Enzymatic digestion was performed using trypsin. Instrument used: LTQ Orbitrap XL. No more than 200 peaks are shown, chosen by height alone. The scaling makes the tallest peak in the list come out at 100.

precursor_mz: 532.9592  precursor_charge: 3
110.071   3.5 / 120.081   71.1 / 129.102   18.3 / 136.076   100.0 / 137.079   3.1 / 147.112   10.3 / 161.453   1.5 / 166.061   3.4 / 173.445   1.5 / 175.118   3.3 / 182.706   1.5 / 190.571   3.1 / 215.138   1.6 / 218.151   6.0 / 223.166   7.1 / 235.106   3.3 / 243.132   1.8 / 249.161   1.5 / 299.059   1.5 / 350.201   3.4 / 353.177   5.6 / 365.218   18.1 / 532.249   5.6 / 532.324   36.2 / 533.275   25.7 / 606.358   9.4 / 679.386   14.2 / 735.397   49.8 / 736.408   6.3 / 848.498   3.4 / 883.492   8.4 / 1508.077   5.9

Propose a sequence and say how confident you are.
1. QGISLSYLEQLFAK, probability 90%

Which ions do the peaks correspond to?
120.081 [imm. F], 129.102 [y1-H2O], 136.076 [imm. Y], 137.079 [imm. Y isotope], 147.112 [y1], 215.138 [int LE-CO], 218.151 [y2], 243.132 [int LE], 365.218 [y3], 606.358 [y5], 735.397 [y6], 848.498 [y7]

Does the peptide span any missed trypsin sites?
No site was missed.

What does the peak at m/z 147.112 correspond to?
The identity of the m/z 147.112 peak is y1: the last residue (K), charge 1+.

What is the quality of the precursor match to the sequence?
The theoretical value, m/z 532.9592, yields a relative error of -0.1 ppm.